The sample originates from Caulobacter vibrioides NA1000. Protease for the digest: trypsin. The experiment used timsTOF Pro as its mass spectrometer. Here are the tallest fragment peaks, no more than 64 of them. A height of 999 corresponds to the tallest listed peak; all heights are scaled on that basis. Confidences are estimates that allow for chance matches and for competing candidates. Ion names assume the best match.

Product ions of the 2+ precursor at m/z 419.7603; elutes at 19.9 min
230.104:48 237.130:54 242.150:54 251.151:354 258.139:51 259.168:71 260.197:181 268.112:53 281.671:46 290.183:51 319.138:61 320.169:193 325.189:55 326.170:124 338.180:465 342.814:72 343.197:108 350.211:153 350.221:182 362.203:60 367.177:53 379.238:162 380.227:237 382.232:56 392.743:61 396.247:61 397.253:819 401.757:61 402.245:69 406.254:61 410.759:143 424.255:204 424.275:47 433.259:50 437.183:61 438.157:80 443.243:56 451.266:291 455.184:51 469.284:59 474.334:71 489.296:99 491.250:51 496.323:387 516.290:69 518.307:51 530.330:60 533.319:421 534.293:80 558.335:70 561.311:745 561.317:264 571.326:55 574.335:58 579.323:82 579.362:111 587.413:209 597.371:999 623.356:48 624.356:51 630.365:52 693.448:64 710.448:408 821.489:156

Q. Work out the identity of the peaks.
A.
y2 +LK	260.197
y3 +H	397.253
y4 +V	496.323
y5 +T	597.371
y6 +L	710.448
b2 +QL	242.150
b3 +T	343.197
b5 +VH	579.323
y3-NH3	380.227
y5-H2O	579.362
y5-H2O++	290.183
b3-H2O	325.189
b3-NH3	326.170
b4-H2O	424.255
b5-H2O	561.317
p-H2O++	410.759
internal-HL	251.151
internal-TVH-H2O	320.169
internal-TVH	338.180
internal-VHL	350.221
internal-LTVH	451.266

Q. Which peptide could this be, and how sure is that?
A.
  QLTVHLK: 98%

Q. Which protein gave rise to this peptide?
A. ABC transporter ATP-binding protein (CCNA_03483, A0A0H3CCD9), residues 235 to 241.

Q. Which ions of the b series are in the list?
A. b2, b3 and b5.

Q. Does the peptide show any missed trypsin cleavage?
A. The peptide contains none.